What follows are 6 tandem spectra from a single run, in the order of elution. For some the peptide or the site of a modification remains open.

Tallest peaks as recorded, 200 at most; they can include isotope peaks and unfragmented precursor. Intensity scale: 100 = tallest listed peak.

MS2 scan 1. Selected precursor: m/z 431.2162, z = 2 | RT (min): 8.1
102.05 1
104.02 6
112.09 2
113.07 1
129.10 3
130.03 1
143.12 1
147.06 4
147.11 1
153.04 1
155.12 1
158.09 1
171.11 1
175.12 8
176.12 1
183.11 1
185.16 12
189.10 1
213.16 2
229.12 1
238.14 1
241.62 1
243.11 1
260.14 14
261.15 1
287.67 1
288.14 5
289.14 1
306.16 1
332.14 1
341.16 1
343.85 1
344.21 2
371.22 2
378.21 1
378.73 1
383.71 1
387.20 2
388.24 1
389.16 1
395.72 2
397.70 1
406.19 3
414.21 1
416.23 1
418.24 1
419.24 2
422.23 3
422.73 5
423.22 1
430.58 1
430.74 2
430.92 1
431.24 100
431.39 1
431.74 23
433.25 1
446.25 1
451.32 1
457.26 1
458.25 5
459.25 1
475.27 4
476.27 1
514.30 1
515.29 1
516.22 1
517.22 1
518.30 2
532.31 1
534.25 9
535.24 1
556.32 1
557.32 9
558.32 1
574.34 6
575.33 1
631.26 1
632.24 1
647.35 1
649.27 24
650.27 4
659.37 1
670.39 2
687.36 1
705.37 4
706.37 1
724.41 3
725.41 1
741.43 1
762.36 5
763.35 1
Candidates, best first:
  VIDQGC(pam)R (more likely than not, 75%)
Assigned peaks: imm(R-NH3) (112.09) | y1-NH3 (158.09) | y1 (175.12) | a2 (185.16) | b2 (213.16) | y2-NH3 (332.14) | y3-NH3 (389.16) | y3 (406.19) | y4-NH3 (517.22) | y4 (534.25) | y4 isotope (535.24) | y5-H2O (631.26) | y5-NH3 (632.24) | y5 (649.27) | y5 isotope (650.27) | y6 (762.36) | y6 isotope (763.35)

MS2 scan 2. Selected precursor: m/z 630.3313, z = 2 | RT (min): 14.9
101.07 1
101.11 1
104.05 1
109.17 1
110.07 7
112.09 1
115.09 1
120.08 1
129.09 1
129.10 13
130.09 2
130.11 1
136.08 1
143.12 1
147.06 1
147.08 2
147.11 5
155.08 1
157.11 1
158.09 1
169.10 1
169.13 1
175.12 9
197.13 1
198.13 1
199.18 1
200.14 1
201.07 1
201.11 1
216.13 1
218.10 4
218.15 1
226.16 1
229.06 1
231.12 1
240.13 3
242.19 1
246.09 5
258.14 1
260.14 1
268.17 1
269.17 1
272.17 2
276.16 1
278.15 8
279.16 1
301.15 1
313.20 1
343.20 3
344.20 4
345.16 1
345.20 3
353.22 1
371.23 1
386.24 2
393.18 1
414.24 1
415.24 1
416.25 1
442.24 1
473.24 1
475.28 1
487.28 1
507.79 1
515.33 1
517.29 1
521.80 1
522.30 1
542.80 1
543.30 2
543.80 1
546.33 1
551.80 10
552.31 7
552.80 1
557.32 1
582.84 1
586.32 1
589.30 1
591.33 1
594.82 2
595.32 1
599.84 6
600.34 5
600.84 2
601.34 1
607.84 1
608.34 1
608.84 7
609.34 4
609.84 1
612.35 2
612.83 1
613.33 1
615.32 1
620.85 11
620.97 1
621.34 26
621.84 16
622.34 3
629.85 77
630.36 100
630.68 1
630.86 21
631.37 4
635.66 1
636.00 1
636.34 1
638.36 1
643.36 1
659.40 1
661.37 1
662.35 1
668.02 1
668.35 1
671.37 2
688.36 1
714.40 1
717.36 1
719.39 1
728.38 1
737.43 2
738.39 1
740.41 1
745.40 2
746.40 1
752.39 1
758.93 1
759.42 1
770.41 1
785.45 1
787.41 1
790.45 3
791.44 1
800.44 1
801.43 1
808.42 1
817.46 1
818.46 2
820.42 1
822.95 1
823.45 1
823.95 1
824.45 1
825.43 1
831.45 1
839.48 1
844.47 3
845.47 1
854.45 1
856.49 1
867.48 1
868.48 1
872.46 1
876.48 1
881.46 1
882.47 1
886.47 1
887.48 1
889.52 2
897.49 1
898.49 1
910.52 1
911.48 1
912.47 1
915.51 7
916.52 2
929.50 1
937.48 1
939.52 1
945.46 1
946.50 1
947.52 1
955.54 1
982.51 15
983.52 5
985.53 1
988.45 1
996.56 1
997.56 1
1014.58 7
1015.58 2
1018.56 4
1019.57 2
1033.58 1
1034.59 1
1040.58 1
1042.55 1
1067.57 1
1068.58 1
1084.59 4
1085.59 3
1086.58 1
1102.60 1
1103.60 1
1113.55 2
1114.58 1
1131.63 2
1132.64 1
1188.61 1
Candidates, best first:
  AC(pam)VAVRPVDMK (highly likely, 90%)
Calculated monoisotopic mass: 1258.6526 Da
Explained intensity: 18%
Bond coverage: 9 of 10
Assigned peaks: imm(K) (101.11) | imm(M) (104.05) | imm(R-NH3) (112.09) | y1-H2O (129.10) | y1-NH3 (130.09) | y1-H2O isotope (130.11) | y1 (147.11) | a2 (218.10) | b2 (246.09) | y2-H2O (260.14) | y2 (278.15) | y2 isotope (279.16) | b3 (345.16) | y3 (393.18) | y9^2+ (507.79) | y5 (589.30) | y10^2+ (594.82) | y10^2+ isotope (595.32) | b6 (671.37) | y6-NH3 (728.38) | y6 (745.40) | y6 isotope (746.40) | y7 (844.47) | y7 isotope (845.47) | b8 (867.48) | y8-H2O (897.49) | y8-NH3 (898.49) | y8 (915.51) | y8 isotope (916.52) | b9 (982.51) | b9 isotope (983.52) | y9-H2O (996.56) | y9-H2O isotope (997.56) | y9 (1014.58) | y9 isotope (1015.58) | b10 (1113.55) | y10 (1188.61)

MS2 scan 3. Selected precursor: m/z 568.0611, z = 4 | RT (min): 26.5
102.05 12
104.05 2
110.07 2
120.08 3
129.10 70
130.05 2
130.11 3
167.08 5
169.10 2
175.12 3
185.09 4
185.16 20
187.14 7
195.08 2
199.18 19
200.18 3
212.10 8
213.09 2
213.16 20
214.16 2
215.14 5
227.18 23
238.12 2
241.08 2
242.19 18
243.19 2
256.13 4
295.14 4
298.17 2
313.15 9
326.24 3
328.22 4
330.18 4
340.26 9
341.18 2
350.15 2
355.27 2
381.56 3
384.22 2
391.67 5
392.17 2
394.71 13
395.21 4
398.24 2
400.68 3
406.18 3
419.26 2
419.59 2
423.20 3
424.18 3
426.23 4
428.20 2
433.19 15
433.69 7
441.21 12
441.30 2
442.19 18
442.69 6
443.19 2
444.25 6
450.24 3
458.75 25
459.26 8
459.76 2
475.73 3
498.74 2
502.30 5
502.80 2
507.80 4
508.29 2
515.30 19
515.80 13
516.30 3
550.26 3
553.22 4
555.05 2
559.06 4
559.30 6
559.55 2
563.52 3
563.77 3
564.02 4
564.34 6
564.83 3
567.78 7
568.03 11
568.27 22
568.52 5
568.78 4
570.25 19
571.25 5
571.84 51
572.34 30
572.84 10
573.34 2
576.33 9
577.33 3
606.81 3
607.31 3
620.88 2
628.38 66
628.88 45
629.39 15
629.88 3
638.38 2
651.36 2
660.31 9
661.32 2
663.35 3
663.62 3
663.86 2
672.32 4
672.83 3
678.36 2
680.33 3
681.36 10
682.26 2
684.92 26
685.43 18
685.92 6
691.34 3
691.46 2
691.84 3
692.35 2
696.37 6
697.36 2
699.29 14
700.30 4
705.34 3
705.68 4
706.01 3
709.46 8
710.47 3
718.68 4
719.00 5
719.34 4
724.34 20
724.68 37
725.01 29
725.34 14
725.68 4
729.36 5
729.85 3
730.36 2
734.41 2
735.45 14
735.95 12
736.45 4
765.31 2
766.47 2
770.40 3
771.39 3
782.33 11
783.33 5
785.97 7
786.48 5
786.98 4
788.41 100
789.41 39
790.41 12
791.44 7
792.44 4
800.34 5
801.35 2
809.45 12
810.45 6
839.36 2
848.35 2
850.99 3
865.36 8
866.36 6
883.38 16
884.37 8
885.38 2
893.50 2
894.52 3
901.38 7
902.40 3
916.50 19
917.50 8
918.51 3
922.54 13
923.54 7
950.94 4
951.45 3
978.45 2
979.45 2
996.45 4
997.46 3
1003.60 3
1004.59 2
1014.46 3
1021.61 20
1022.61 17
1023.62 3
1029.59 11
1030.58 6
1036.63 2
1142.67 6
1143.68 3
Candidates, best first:
  PNTQEETTLILLKPDC(pam)VRK (more likely than not, 70%)
Assigned peaks: imm(E) (102.05) | y1-H2O (129.10) | y1-H2O isotope (130.11) | internal PD-CO (185.09) | internal TL-CO (187.14) | b2-NH3 (195.08) | internal LI-CO (199.18) | internal LI-CO isotope (200.18) | b2 (212.10) | internal PD (213.09) | internal TL (215.14) | internal LI (227.18) | internal LK (242.19) | internal LK isotope (243.19) | b3-H2O (295.14) | b3 (313.15) | internal TLI (328.22) | internal LIL (340.26) | internal KPD (341.18) | internal LLK (355.27) | y9^3+ (381.56) | y6^2+ (394.71) | y6^2+ isotope (395.21) | y10^3+ (419.26) | y10^3+ isotope (419.59) | b4-H2O (423.20) | b4-NH3 (424.18) | b4 (441.21) | y7-NH3^2+ (450.24) | y7^2+ (458.75) | y7^2+ isotope (459.26) | y7^2+ 2nd isotope (459.76) | y8^2+ (515.30) | y8^2+ isotope (515.80) | y8^2+ 2nd isotope (516.30) | b5-NH3 (553.22) | y4-NH3 (559.30) | b5 (570.25) | b5 isotope (571.25) | y9^2+ (571.84) | y9^2+ isotope (572.34) | y9^2+ 2nd isotope (572.84) | y9^2+ 3rd isotope (573.34) | y4 (576.33) | y4 isotope (577.33) | y10^2+ (628.38) | y10^2+ isotope (628.88) | y10^2+ 2nd isotope (629.39) | b6-NH3 (682.26) | y11^2+ (684.92) | y11^2+ isotope (685.43) | y11^2+ 2nd isotope (685.92) | b6 (699.29) | b6 isotope (700.30) | y12^2+ (735.45) | y12^2+ isotope (735.95) | y12^2+ 2nd isotope (736.45) | y6-H2O (770.40) | y6-NH3 (771.39) | b7-H2O (782.33) | b7-H2O isotope (783.33) | y13^2+ (785.97) | y13^2+ isotope (786.48) | y13^2+ 2nd isotope (786.98) | y6 (788.41) | y6 isotope (789.41) | y6 2nd isotope (790.41) | b7 (800.34) | b7 isotope (801.35) | b8-H2O (883.38) | y7 (916.50) | y7 isotope (917.50) | y7 2nd isotope (918.51) | b9 (1014.46) | y8 (1029.59) | y8 isotope (1030.58) | y9 (1142.67) | y9 isotope (1143.68)

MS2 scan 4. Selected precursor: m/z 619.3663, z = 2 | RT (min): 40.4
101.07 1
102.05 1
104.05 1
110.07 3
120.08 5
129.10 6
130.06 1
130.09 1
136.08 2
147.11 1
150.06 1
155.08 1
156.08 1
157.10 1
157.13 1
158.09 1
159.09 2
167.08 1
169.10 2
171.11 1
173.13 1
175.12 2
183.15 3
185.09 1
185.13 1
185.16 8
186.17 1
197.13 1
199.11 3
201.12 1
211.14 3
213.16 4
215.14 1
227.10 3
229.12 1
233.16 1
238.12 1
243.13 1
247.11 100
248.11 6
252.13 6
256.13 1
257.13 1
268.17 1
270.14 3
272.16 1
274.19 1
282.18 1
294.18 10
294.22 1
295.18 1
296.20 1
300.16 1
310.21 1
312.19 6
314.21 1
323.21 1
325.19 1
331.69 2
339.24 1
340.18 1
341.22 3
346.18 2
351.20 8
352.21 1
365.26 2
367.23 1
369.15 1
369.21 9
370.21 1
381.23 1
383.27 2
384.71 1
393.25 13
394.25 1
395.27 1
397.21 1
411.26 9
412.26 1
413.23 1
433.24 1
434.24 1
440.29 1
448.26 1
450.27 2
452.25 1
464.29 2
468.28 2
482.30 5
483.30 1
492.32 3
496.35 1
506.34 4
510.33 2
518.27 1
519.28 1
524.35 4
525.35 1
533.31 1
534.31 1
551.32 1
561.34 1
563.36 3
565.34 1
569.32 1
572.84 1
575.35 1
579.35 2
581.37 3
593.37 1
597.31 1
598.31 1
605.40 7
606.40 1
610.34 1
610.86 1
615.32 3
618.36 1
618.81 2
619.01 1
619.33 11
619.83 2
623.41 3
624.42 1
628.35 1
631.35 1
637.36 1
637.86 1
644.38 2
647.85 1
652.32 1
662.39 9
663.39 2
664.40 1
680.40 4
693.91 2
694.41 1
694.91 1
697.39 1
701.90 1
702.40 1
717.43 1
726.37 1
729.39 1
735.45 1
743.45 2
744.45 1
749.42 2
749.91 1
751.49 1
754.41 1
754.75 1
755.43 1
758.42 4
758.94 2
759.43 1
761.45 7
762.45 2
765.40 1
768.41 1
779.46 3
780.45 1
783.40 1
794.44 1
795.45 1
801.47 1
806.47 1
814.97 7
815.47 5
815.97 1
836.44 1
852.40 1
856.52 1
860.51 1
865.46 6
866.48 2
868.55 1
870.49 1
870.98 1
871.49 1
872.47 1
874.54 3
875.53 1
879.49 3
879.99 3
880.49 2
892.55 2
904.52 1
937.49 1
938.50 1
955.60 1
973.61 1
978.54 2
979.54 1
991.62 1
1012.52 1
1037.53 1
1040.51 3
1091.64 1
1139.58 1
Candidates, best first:
  IVPLTVPATVPM (highly likely, 95%)
Calculated monoisotopic mass: 1236.7152 Da
Explained intensity: 44%
Bond coverage: 8 of 11
Assigned peaks: imm(M) (104.05) | y1 (150.06) | a2 (185.16) | a2 isotope (186.17) | b2 (213.16) | y2 (247.11) | y2 isotope (248.11) | internal PAT-H2O (252.13) | internal VPA (268.17) | internal PAT (270.14) | internal ATV (272.16) | internal PLT-H2O (294.18) | internal PLT-H2O isotope (295.18) | internal LTV-H2O (296.20) | b3 (310.21) | internal PLT (312.19) | internal LTV (314.21) | y3 (346.18) | internal TVPA (369.21) | internal TVPA isotope (370.21) | internal VPLT (411.26) | internal VPLT isotope (412.26) | a5 (496.35) | b5-H2O (506.34) | y5 (518.27) | y5 isotope (519.28) | b5 (524.35) | b5 isotope (525.35) | internal PLTVPA (579.35) | y6-H2O (597.31) | b6-H2O (605.40) | b6-H2O isotope (606.40) | y6 (615.32) | b6 (623.41) | b6 isotope (624.42) | b9-H2O (874.54) | b9 (892.55) | b10-H2O (973.61) | b10 (991.62)

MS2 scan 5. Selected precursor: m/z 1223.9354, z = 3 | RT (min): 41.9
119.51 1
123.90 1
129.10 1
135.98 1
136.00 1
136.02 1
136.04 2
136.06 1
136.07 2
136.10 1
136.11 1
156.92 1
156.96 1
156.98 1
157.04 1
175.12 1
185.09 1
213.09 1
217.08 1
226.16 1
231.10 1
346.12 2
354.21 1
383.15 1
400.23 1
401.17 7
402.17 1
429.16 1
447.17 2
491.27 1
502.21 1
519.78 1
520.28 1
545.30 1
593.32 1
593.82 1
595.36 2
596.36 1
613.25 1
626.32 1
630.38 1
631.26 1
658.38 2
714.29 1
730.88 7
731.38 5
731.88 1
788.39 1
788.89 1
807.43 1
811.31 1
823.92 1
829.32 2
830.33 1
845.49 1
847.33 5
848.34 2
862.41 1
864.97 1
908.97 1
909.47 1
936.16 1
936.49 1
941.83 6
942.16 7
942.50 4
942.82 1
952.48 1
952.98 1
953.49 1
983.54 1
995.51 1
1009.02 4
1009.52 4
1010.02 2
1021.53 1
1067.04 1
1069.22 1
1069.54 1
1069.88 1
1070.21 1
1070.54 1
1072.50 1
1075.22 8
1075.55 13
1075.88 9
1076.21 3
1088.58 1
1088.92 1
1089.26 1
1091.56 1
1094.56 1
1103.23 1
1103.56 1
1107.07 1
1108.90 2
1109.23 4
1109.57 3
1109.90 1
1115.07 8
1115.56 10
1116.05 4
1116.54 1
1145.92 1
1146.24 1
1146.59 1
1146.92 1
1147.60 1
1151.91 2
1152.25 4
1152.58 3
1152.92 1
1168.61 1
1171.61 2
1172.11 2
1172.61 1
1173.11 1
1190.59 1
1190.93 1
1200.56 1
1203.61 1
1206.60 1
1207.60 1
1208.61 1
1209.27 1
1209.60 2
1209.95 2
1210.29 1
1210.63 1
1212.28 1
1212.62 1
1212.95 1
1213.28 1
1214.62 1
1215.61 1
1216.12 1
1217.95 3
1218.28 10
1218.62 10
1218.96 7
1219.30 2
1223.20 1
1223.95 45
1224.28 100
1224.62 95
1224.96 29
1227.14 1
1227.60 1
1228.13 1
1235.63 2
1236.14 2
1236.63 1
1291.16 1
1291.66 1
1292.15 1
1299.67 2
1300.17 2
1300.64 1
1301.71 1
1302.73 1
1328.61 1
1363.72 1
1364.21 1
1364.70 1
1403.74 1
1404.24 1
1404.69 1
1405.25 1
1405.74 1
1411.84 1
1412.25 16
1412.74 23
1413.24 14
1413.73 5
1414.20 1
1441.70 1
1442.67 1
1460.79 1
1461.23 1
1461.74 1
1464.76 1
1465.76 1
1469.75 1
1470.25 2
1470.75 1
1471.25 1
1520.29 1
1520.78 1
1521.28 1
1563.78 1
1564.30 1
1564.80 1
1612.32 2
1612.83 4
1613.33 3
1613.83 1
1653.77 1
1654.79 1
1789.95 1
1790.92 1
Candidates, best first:
  TDETPSTDPKQQIPDLSGLADFQFGPAWARPGAR (almost certain, 99%)
Calculated monoisotopic mass: 3668.7859 Da
Explained intensity: 36%
Bond coverage: 23 of 33
Assigned peaks: y1 (175.12) | internal PS (185.09) | internal DP (213.09) | b2 (217.08) | internal PK (226.16) | internal ET (231.10) | b3 (346.12) | internal PKQ (354.21) | y4 (400.23) | internal PSTD (401.17) | internal PSTD isotope (402.17) | b4-H2O (429.16) | b4 (447.17) | y9^2+ (491.27) | y10^2+ (519.78) | y10^2+ isotope (520.28) | y11^2+ (593.32) | y11^2+ isotope (593.82) | internal PKQQI (595.36) | internal PKQQI isotope (596.36) | b6-H2O (613.25) | internal PSTDPK (626.32) | b6 (631.26) | b7-H2O (714.29) | y13^2+ (730.88) | y13^2+ isotope (731.38) | y13^2+ 2nd isotope (731.88) | y14^2+ (788.39) | y14^2+ isotope (788.89) | y15^2+ (823.92) | b8-H2O (829.32) | b8-H2O isotope (830.33) | b8 (847.33) | b8 isotope (848.34) | y17^2+ (908.97) | y17^2+ isotope (909.47) | y18^2+ (952.48) | y18^2+ isotope (952.98) | y18^2+ 2nd isotope (953.49) | y19^2+ (1009.02) | y19^2+ isotope (1009.52) | y19^2+ 2nd isotope (1010.02) | y10-NH3 (1021.53) | b10 (1072.50) | y31^3+ (1108.90) | y31^3+ isotope (1109.23) | y31^3+ 2nd isotope (1109.57) | y31^3+ 3rd isotope (1109.90) | y21^2+ (1115.07) | y32^3+ (1151.91) | y32^3+ isotope (1152.25) | y32^3+ 2nd isotope (1152.58) | y32^3+ 3rd isotope (1152.92) | y11-NH3 (1168.61) | y22^2+ (1171.61) | y22^2+ isotope (1172.11) | y22^2+ 2nd isotope (1172.61) | y22^2+ 3rd isotope (1173.11) | precursor-H2O^3+ (1217.95) | precursor-NH3^3+ (1218.28) | precursor-NH3^3+ isotope (1218.62) | precursor-NH3^3+ 2nd isotope (1218.96) | precursor-NH3^3+ 3rd isotope (1219.30) | y23-NH3^2+ (1227.14) | y23^2+ (1235.63) | y23^2+ isotope (1236.14) | y23^2+ 2nd isotope (1236.63) | y24-NH3^2+ (1291.16) | y24-NH3^2+ isotope (1291.66) | y24-NH3^2+ 2nd isotope (1292.15) | y24^2+ (1299.67) | y24^2+ isotope (1300.17) | b12 (1328.61) | y25^2+ (1363.72) | y26-NH3^2+ (1403.74) | y26-NH3^2+ isotope (1404.24) | y26^2+ (1412.25) | y26^2+ isotope (1412.74) | y26^2+ 2nd isotope (1413.24) | y26^2+ 3rd isotope (1413.73) | b13 (1441.70) | y27-NH3^2+ (1461.23) | y27-NH3^2+ isotope (1461.74) | y27^2+ (1469.75) | y27^2+ isotope (1470.25) | y27^2+ 2nd isotope (1470.75) | y27^2+ 3rd isotope (1471.25) | y28^2+ (1520.29) | y29^2+ (1563.78) | y30^2+ (1612.32) | y30^2+ isotope (1612.83) | y30^2+ 2nd isotope (1613.33) | y30^2+ 3rd isotope (1613.83) | b15 (1653.77) | b15 isotope (1654.79)

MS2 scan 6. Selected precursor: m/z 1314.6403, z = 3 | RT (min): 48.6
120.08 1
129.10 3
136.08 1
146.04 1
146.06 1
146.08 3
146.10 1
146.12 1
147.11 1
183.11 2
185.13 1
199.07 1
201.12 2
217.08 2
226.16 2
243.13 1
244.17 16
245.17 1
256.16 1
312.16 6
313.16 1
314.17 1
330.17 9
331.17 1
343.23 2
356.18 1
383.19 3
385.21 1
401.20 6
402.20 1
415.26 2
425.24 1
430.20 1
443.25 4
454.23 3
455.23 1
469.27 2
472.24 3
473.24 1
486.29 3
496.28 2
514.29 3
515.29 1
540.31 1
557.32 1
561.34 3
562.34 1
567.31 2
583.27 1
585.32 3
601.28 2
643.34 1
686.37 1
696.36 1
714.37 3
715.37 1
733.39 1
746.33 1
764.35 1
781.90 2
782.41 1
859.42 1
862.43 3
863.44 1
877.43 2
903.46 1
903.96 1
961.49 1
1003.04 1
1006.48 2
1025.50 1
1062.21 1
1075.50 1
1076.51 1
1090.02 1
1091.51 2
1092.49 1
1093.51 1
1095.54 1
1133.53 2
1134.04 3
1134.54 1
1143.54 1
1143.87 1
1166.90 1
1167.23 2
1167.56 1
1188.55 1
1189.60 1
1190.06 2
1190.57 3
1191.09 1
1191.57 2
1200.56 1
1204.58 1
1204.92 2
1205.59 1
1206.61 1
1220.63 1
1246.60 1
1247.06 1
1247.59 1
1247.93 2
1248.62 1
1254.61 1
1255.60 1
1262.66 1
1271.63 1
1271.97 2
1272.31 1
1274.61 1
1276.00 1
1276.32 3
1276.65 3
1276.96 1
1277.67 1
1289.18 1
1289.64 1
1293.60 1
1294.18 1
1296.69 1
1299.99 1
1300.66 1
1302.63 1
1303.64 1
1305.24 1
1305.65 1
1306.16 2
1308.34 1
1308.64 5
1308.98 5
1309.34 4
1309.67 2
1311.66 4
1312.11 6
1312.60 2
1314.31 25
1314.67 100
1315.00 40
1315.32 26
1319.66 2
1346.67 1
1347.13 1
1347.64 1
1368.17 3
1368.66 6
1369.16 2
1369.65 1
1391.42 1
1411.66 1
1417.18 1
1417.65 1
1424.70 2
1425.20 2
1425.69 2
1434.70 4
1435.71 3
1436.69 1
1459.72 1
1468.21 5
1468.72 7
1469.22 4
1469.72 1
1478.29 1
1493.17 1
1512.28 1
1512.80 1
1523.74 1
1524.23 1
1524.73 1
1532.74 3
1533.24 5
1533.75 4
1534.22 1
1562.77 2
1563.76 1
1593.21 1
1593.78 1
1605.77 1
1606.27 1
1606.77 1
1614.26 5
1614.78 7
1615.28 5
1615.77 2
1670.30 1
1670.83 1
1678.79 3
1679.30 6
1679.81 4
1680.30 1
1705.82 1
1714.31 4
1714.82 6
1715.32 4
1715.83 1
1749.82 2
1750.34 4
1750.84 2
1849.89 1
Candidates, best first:
  LSELAAEYESLLNELSEEDKDKPFVNDEGDAFVPK as its M+1 isotope (almost certain, 99%)
Calculated monoisotopic mass: 3939.8790 Da
Explained intensity: 50%
Bond coverage: 28 of 34
Assigned peaks: imm(F) (120.08) | y1-H2O (129.10) | imm(Y) (136.08) | y1 (147.11) | b2-H2O (183.11) | internal LA (185.13) | internal SE-H2O (199.07) | b2 (201.12) | internal SE (217.08) | y2-H2O (226.16) | internal EL (243.13) | y2 (244.17) | y2 isotope (245.17) | internal LAA (256.16) | b3-H2O (312.16) | b3-H2O isotope (313.16) | internal ELA (314.17) | b3 (330.17) | b3 isotope (331.17) | y3 (343.23) | internal ELAA (385.21) | internal SELA (401.20) | internal SELA isotope (402.20) | a4 (415.26) | b4-H2O (425.24) | b4 (443.25) | a5 (486.29) | b5-H2O (496.28) | b5 (514.29) | b5 isotope (515.29) | y5 (561.34) | y5 isotope (562.34) | b6-H2O (567.31) | b6 (585.32) | a7 (686.37) | b7-H2O (696.36) | b7 (714.37) | b7 isotope (715.37) | y7 (733.39) | y14^2+ (781.90) | y14^2+ isotope (782.41) | b8-H2O (859.42) | y8 (862.43) | y8 isotope (863.44) | b8 (877.43) | y16^2+ (903.46) | b9 (1006.48) | y18^2+ (1025.50) | b10-H2O (1075.50) | b10-H2O isotope (1076.51) | y19^2+ (1090.02) | y10 (1091.51) | b10 (1093.51) | y20^2+ (1133.53) | y20^2+ isotope (1134.04) | y20^2+ 2nd isotope (1134.54) | b21^2+ (1190.06) | y11 (1190.57) | y11 isotope (1191.57) | y32^3+ (1204.58) | y32^3+ isotope (1204.92) | b11 (1206.61) | y22^2+ (1254.61) | b23^2+ (1302.63) | precursor-NH3^3+ (1308.64) | precursor-NH3^3+ isotope (1308.98) | precursor^3+ (1314.31) | b12 (1319.66) | y24^2+ (1368.17) | y24^2+ isotope (1368.66) | y24^2+ 2nd isotope (1369.16) | y24^2+ 3rd isotope (1369.65) | b25-NH3^2+ (1417.18) | y13-NH3 (1417.65) | y25^2+ (1424.70) | y25^2+ isotope (1425.20) | b25^2+ (1425.69) | y13 (1434.70) | y13 isotope (1435.71) | y26-NH3^2+ (1459.72) | y26^2+ (1468.21) | y26^2+ isotope (1468.72) | y26^2+ 2nd isotope (1469.22) | y26^2+ 3rd isotope (1469.72) | y27-H2O^2+ (1523.74) | y27-H2O^2+ isotope (1524.23) | y27-H2O^2+ 2nd isotope (1524.73) | y27^2+ (1532.74) | y27^2+ isotope (1533.24) | y27^2+ 2nd isotope (1533.75) | b14 (1562.77) | b14 isotope (1563.76) | y28-NH3^2+ (1605.77) | y28-NH3^2+ isotope (1606.27) | y28-NH3^2+ 2nd isotope (1606.77) | y28^2+ (1614.26) | y28^2+ isotope (1614.78) | y28^2+ 2nd isotope (1615.28) | y28^2+ 3rd isotope (1615.77) | y29-NH3^2+ (1670.30) | y29^2+ (1678.79) | y29^2+ isotope (1679.30) | y29^2+ 2nd isotope (1679.81) | y29^2+ 3rd isotope (1680.30) | y30-NH3^2+ (1705.82) | y30^2+ (1714.31) | y30^2+ isotope (1714.82) | y30^2+ 2nd isotope (1715.32) | y30^2+ 3rd isotope (1715.83) | y31^2+ (1749.82)

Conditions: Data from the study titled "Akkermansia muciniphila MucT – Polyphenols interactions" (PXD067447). Biological source: Akkermansia muciniphila ATCC BAA-835. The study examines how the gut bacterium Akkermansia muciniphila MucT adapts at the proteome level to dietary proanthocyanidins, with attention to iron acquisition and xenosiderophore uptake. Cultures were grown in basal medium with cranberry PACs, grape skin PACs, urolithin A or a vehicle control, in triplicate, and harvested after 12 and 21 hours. Experimental condition: strain: MucT (ATCC BAA-835); material: cells; medium: basal medium; treatment: vehicle control; time: 21 h. Digestion protease: trypsin. Instrument: Orbitrap Exploris 480; fragmentation: HCD.